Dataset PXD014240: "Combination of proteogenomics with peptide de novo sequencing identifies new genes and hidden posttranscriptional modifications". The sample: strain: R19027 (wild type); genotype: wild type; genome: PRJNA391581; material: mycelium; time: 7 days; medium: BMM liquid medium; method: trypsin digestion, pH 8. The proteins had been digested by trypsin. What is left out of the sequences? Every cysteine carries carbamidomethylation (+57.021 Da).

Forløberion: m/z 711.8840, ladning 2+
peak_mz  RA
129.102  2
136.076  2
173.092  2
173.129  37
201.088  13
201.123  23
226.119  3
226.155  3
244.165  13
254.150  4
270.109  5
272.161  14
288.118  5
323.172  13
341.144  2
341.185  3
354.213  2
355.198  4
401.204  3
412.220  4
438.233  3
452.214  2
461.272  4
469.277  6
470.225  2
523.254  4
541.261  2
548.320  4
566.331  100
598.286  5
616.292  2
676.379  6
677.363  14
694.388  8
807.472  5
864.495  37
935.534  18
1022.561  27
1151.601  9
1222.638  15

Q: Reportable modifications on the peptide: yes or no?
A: Modifications to report: none.

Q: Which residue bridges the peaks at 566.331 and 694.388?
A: The residue mass of glutamine (Q) is 128.059, which matches the gap of 128.057.

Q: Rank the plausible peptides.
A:
* SIAESAGLQPPQPK (0.99)

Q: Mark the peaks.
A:
| m/z | ion |
|---|---|
| 129.102 | y1-H2O |
| 173.092 | int. AE-CO |
| 173.129 | a2 |
| 201.088 | int. AE |
| 201.123 | b2 |
| 226.119 | int. QP |
| 226.155 | y2-H2O |
| 244.165 | y2 |
| 254.150 | b3-H2O |
| 270.109 | int. AES-H2O |
| 272.161 | b3 |
| 288.118 | int. AES |
| 323.172 | int. QPP |
| 354.213 | y3-H2O |
| 355.198 | y3-NH3 |
| 401.204 | b4 |
| 469.277 | y4 |
| 470.225 | b5-H2O |
| 541.261 | b6-H2O |
| 566.331 | y5 |
| 598.286 | b7-H2O |
| 616.292 | b7 |
| 677.363 | y6-NH3 |
| 694.388 | y6 |
| 807.472 | y7 |
| 864.495 | y8 |
| 935.534 | y9 |
| 1022.561 | y10 |
| 1151.601 | y11 |
| 1222.638 | y12 |

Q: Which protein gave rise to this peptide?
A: BHLH domain-containing protein (SMACR_01954, A0A8S8ZGN2), residues 284 to 297.